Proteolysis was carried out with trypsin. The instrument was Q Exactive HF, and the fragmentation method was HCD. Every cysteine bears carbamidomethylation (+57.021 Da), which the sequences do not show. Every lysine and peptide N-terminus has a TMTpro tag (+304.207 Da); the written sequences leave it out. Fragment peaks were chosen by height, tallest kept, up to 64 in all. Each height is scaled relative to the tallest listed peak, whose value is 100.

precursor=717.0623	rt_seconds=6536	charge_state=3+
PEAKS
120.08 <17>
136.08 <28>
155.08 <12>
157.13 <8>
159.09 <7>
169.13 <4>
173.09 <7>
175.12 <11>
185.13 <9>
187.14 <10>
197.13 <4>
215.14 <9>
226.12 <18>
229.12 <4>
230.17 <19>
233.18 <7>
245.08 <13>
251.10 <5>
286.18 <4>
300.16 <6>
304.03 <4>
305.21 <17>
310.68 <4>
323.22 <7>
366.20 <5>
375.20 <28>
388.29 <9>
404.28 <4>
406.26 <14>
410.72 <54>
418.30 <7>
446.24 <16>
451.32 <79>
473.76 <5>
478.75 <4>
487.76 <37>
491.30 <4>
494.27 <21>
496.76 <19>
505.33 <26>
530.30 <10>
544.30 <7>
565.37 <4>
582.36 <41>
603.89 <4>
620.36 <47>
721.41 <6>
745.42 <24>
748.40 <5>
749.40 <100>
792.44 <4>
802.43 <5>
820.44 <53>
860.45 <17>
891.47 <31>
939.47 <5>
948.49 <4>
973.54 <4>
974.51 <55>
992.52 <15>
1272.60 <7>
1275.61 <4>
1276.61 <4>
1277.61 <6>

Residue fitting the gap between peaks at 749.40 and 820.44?
With a residue mass of 71.04, alanine (A) matches the gap of 71.04.

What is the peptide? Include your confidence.
1. TVDEAATLALDYMK - high, 99%

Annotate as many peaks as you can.
749.40 -> b4; 451.32 -> y1; 974.51 -> b7-H2O; 820.44 -> b5; 620.36 -> b3; 582.36 -> y2; 891.47 -> b6; 136.08 -> Imm-Y; 505.33 -> b2; 745.42 -> y3; 860.45 -> y4; 305.21 -> intact tag; 992.52 -> b7; 406.26 -> b1; 245.08 -> int. DE; 155.08 -> int. AT-H2O; 187.14 -> int. TL-CO; 215.14 -> int. TL; 185.13 -> int. LA; 157.13 -> int. LA-CO; 173.09 -> int. AT; 721.41 -> a4; 300.16 -> int. ALD; 802.43 -> b5-H2O; 973.54 -> y5; 478.75 -> y5-NH3++; 286.18 -> int. ATL; 229.12 -> int. LD; 197.13 -> int. TL-H2O; 792.44 -> a5